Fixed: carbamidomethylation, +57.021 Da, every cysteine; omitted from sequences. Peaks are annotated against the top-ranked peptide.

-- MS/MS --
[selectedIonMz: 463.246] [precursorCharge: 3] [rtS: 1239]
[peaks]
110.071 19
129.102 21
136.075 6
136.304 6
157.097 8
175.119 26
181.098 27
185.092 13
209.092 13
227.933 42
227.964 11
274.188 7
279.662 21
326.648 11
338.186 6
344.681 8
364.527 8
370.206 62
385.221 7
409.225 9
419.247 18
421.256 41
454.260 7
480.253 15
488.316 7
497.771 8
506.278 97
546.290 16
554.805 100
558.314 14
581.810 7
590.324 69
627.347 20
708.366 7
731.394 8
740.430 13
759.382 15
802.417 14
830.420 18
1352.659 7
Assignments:
y1	175.119
y2	274.188
y3	421.256
y4	558.314
y4^2	279.662
y8^2	506.278
y9^2	554.805
y9^3	370.206
y10^2	590.324
b2	209.092
b7	759.382
b8	830.420
y8-NH3^2	497.771
y9-NH3^2	546.290
y10-NH3^2	581.810
a2	181.098
a8	802.417
int(PPRE)	480.253
immonium H	110.071
Possible identities:
#1 (-17.03)-QPAPPREAHFVR, confident
Molecular formula: C63H94N20O16
Theoretical neutral mass: 1386.7157 Da
Cleavages seen: 8 of 11
Neutral mass: 1386.716 Da
Residues whose order the peaks leave open: Q1-P2, P5-E7

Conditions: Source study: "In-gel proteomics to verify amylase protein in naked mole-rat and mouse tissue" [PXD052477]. Species in the dataset: Mus musculus and Heterocephalus glaber. Experimental condition: extract: in-gel tryptic digest. Protein cleavage by trypsin. Acquisition: HCD on Orbitrap Exploris 480.